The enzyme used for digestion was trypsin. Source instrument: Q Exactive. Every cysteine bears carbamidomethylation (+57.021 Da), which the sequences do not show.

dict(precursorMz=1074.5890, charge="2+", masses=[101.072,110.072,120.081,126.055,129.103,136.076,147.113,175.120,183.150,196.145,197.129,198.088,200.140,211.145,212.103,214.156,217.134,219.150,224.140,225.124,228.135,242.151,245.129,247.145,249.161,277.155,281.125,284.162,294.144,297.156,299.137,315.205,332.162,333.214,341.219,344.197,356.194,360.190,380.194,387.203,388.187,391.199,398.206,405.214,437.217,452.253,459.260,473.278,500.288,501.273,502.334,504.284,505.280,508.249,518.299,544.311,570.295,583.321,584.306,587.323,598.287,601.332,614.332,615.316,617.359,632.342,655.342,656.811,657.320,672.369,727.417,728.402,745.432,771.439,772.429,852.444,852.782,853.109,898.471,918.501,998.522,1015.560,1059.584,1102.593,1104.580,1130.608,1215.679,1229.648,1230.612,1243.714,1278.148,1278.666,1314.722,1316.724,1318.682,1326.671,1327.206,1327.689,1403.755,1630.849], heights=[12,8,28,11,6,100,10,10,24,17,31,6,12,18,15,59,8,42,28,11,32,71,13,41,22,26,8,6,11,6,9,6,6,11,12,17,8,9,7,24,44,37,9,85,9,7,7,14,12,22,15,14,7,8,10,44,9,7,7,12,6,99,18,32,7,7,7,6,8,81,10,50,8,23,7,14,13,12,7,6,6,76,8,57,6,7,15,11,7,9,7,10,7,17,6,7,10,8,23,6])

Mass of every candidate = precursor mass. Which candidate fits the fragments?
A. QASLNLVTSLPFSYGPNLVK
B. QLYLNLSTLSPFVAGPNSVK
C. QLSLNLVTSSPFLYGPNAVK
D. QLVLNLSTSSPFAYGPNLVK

Choice B, QLYLNLSTLSPFVAGPNSVK. Number of matched b and y ions: 1 for A, 17 for B, 2 for C and 3 for D.

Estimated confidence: high
Ion assignments: 101.07 a1 | 120.08 immonium F | 129.10 y1-H2O | 136.08 immonium Y | 147.11 y1 | 200.14 int LN-CO | 212.10 int PN | 214.16 a2 | 217.13 int PF-CO | 219.15 int FV-CO | 224.14 b2-H2O | 225.12 b2-NH3 | 228.14 int LN | 242.15 b2 | 245.13 int PF | 247.15 int FV | 249.16 int LY-CO | 277.16 int LY | 281.13 int PNS-H2O | 299.14 int PNS | 315.21 y3-H2O | 332.16 int SPF | 333.21 y3 | 341.22 int LNL | 344.20 int PFV | 387.20 b3-H2O | 388.19 b3-NH3 | 391.20 int YLN | 398.21 int PNSV | 405.21 b3 | 500.29 b4-H2O | 501.27 b4-NH3 | 504.28 int LYLN | 518.30 b4 | 544.31 y5 | 583.32 y6-H2O | 584.31 y6-NH3 | 601.33 y6 | 614.33 b5-H2O | 615.32 b5-NH3 | 632.34 b5 | 655.34 y7-NH3 | 672.37 y7 | 727.42 b6-H2O | 728.40 b6-NH3 | 745.43 b6 | 771.44 y8 | 918.50 y9 | 1015.56 y10 | 1102.59 y11 | 1215.68 y12 | 1316.72 y13 | 1403.76 y14